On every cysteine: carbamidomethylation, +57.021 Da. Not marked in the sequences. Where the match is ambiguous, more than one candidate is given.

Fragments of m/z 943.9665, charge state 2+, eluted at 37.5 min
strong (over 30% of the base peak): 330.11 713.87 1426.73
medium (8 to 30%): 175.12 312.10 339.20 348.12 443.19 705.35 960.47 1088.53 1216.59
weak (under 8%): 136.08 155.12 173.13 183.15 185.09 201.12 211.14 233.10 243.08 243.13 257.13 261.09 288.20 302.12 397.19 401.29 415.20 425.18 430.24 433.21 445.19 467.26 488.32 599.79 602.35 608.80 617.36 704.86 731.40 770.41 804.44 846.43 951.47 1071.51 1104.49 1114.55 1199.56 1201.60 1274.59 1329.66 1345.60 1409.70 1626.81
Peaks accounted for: 175.12 is y1 +R, 288.20 is y2 +I, 401.29 is y3 +L, 488.32 is y4 +S, 617.36 is y5 +E, 731.40 is y6 +N, 846.43 is y7 +D, 960.47 is y8 +N, 1088.53 is y9 +Q, 1216.59 is y10 +Q, 608.80 is y10^2, 1329.66 is y11 +L, 1426.73 is y12 +P, 713.87 is y12^2, 770.41 is y13^2 +I, 261.09 is b2 +EM, 348.12 is b3 +S, 1199.56 is y10-17, 599.79 is y10-18^2, 1409.70 is y12-17, 704.86 is y12-18^2, 705.35 is y12-17^2, 243.08 is b2-18, 330.11 is b3-18, 443.19 is b4-18, 233.10 is a2, 173.13 is internal-SI-28, 183.15 is internal-IP-28, 201.12 is internal-SI, 211.14 is internal-IP, 257.13 is internal-QQ, 339.20 is internal-PLQ, 467.26 is internal-PLQQ
Match: EMSIPLQQNDNESLIR
Confidence in the match: 99%
Mass error: -1.0 ppm | Intensity explained: 86% | Backbone bonds with an ion: 14 of 15 | Precursor neutral mass: 1885.918 Da | Order not shown by the fragments: E1-M2

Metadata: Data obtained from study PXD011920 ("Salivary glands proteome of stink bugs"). Proteins were digested with trypsin. Instrument | Q Exactive Plus.